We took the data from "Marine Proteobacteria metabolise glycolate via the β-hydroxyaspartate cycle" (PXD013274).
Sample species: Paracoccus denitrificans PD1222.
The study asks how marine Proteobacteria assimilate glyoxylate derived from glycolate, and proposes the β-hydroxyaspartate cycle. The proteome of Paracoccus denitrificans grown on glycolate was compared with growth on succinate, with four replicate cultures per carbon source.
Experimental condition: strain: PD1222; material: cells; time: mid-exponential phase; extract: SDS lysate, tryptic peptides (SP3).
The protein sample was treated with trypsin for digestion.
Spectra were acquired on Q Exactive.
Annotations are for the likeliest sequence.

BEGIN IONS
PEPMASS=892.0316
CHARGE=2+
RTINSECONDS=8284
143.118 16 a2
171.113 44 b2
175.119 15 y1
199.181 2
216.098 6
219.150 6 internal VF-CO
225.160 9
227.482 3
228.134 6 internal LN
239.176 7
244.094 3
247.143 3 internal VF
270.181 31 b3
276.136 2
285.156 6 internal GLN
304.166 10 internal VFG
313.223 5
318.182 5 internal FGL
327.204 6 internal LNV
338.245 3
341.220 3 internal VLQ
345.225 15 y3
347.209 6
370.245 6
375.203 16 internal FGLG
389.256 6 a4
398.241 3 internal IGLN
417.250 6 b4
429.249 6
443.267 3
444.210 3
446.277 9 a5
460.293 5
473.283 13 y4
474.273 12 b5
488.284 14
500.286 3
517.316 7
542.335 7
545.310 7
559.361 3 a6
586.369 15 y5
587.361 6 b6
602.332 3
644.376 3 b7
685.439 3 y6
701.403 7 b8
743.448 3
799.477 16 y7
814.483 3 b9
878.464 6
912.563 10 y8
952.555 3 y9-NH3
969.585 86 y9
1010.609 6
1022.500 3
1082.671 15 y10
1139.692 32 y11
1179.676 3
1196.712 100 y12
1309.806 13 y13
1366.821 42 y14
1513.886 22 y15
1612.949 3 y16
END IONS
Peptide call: AVVFGLGGIGLNVLQGLR
How sure: 80%
Other candidates: AVVFGLGGIGLNVIQGLR, 20%